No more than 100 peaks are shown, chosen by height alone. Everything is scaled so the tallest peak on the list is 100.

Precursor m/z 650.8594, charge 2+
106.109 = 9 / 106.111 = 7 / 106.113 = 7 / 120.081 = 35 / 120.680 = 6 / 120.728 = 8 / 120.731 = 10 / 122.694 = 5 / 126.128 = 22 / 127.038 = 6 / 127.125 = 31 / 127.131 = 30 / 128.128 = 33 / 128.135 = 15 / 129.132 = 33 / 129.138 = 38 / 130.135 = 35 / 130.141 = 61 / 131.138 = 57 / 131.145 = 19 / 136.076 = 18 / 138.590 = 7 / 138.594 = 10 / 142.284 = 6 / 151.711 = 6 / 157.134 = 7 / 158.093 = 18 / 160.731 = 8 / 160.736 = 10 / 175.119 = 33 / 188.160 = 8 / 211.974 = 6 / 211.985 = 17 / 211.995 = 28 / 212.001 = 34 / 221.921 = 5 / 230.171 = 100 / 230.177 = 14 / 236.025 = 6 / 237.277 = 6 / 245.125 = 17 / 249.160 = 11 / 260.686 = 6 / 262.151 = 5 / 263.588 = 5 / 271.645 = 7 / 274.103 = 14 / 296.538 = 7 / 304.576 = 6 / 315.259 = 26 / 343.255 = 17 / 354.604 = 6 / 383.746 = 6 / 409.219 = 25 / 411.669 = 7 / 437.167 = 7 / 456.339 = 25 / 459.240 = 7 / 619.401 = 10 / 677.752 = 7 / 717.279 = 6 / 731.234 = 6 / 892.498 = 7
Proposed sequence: (tmt)-ILYTGDFSR - 0.99
PTMs: a TMT 6/10/11-plex tag on the N-terminus
Formula: C57[13C]4H94N13[15N]O17
Monoisotopic mass: 1299.7026 Da
Error: +1.3 ppm
Bond coverage: 6 of 8
Fragment matches:
- 120.081: imm F
- 126.128: reporter
- 127.125: reporter
- 127.131: reporter
- 128.128: reporter
- 128.135: reporter
- 129.132: reporter
- 129.138: reporter
- 130.135: reporter
- 130.141: reporter
- 131.138: reporter
- 131.145: reporter
- 136.076: imm Y
- 158.093: y1-NH3+
- 175.119: y1+
- 230.171: cleaved tag
- 245.125: y2-NH3+
- 262.151: y2+
- 274.103: int TGD
- 315.259: a1+
- 343.255: b1+
- 409.219: y3+
- 437.167: int YTGD
- 456.339: b2+
- 619.401: b3+
- 892.498: b6+

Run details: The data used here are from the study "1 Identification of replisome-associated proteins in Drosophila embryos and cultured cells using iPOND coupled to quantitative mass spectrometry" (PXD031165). organism=Drosophila melanogaster. The sample: material: whole embryos; time: 3-5 h after egg laying (post-MZT); extract: iPOND streptavidin pull-down of EdU-labelled nascent chromatin; multiplexed conditions: EdU pulse and thymidine chase replicates. Protein digestion was performed with trypsin. MS/MS fragmentation: HCD.